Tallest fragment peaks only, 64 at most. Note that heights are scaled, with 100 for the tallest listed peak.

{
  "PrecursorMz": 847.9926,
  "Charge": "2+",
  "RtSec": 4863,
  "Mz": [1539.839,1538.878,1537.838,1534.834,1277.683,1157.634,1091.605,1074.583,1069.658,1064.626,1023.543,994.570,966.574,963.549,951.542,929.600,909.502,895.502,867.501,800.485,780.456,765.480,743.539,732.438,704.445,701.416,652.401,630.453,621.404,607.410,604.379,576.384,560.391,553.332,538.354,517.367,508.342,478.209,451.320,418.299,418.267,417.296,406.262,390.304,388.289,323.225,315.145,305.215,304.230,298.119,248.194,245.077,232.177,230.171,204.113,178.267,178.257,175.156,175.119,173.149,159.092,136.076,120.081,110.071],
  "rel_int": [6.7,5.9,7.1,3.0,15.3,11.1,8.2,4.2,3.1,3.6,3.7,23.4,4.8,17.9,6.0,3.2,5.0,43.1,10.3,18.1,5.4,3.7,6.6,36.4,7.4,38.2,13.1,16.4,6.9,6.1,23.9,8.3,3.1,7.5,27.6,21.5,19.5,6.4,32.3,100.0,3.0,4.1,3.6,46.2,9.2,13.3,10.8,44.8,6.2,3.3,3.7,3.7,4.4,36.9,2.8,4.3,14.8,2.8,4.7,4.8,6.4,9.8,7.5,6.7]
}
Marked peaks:
451.320 → y1
538.354 → y2
701.416 → y3
800.485 → y4
963.549 → y5
1091.605 → y6
1277.683 → y7
418.299 → b1
604.379 → b2
732.438 → b3
895.502 → b4
994.570 → b5
1157.634 → b6
1074.583 → y6-NH3
390.304 → a1
576.384 → a2
704.445 → a3
867.501 → a4
966.574 → a5
315.145 → int WQ
478.209 → int WQY
136.076 → imm Y
159.092 → imm W
305.215 → tag ion
Candidate peptides:
#1 [TMTpro]-IWQYVYSK[TMTpro] (very high, 99%)
Chemical formula: C70[13C]14H125N13[15N]4O19
Calculated mass: 1693.9689 Da
Precursor mass error: +1.0 ppm
Matched intensity: 65%
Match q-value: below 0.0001
Measured neutral mass: 1693.971 Da
Likely co-fragmented peptide: [TMTpro]-LVLLGESAVGK[TMTpro] (2+), giving y2 508.342, b2 517.367, y3 607.410, b3 630.453, b4 743.539, y5 765.480, b6 929.600, y7 951.542, y8 1064.626

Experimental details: Species of origin: Mus musculus. The peptides result from digestion with trypsin. Fragmentation by HCD; spectra measured on Orbitrap Fusion Lumos.